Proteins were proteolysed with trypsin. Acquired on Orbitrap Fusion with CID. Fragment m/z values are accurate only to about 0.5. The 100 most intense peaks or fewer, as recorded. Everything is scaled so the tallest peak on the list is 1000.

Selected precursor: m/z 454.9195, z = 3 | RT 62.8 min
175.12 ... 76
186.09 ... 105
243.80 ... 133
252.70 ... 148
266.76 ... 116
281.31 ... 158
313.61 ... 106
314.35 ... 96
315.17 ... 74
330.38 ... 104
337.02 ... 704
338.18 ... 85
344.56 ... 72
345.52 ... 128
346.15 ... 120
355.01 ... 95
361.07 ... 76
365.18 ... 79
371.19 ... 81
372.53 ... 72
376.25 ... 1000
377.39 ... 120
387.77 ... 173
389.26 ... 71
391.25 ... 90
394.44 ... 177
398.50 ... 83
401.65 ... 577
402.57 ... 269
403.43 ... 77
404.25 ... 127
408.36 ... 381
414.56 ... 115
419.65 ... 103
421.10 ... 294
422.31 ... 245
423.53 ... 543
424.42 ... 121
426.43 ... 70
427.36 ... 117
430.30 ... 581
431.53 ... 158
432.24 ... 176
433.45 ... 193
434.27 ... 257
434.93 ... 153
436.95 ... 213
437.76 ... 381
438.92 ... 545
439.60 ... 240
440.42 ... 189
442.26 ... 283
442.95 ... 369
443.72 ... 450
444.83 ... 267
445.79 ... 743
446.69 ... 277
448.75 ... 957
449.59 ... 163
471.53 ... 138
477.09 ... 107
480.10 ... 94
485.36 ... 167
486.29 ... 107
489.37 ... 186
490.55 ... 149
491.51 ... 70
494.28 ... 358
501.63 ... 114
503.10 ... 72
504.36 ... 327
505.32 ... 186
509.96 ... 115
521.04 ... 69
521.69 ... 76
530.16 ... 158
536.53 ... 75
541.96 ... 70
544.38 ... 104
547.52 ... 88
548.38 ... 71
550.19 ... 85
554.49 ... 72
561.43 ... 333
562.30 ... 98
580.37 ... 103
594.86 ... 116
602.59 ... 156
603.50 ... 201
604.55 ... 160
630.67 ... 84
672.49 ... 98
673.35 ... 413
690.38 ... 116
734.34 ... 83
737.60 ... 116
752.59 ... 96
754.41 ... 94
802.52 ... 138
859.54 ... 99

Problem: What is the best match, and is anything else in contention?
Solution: [TMT6plex]-MSPQEGQK[TMT6plex], 0.95

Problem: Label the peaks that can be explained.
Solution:
361.07 b1
376.25 y1
377.39 y1 isotope
401.65 b5++
430.30 b6++
494.28 b7++
504.36 y2
561.43 y3
562.30 y3 isotope
673.35 b4
690.38 y4
802.52 b5
859.54 b6